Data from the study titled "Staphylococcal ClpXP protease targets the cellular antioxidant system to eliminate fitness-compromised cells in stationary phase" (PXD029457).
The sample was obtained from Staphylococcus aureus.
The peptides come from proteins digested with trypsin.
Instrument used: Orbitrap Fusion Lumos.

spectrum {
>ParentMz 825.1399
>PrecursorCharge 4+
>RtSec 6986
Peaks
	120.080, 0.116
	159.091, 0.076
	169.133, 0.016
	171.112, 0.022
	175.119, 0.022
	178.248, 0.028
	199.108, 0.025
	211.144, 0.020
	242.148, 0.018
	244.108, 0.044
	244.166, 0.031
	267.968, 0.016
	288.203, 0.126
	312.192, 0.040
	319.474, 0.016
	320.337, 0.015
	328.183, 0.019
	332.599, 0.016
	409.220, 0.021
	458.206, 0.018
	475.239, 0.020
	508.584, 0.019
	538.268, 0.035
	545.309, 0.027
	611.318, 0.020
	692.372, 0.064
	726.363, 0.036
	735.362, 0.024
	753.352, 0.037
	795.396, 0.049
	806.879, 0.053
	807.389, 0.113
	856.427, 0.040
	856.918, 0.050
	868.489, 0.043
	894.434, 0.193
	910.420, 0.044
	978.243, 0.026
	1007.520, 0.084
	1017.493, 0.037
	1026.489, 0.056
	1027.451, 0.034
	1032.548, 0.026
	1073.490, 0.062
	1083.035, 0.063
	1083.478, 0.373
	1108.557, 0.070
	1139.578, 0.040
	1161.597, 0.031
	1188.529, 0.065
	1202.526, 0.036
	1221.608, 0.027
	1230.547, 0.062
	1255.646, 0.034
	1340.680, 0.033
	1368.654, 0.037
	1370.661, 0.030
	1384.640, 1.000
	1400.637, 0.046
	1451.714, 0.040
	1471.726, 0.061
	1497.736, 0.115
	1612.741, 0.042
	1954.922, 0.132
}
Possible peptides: {"TIH(cam)EGTGAGSDFLGWVDLPVDYDKEEFSR": "40%", "(cam)-TIHEGTGAGSDFLGWVDLPVDYDKEEFSR": "25%", "TIHE(cam)GTGAGSDFLGWVDLPVDYDKEEFSR": "5%", "none of these": "30%"}
Identified fragments under the best match: 175.119 y1 +R, 795.396 y6, 910.420 y7 +D, 1073.490 y8 +Y, 1188.529 y9 +D, 1384.640 y11 +PV, 1497.736 y12 +L, 1612.741 y13 +D, 806.879 y13(2+), 856.427 y14(2+) +V, 1954.922 y16 +GW, 409.220 b3 +TIH(cam), 538.268 b4 +E, 753.352 b7 +GTG, 1083.478 b11, 1230.547 b12 +F, 1400.637 b14 +LG, 171.112 int(LG), 211.144 int(LP), 244.108 int(GW), 458.206 int(GWVD), 120.080 immonium F, 159.091 immonium W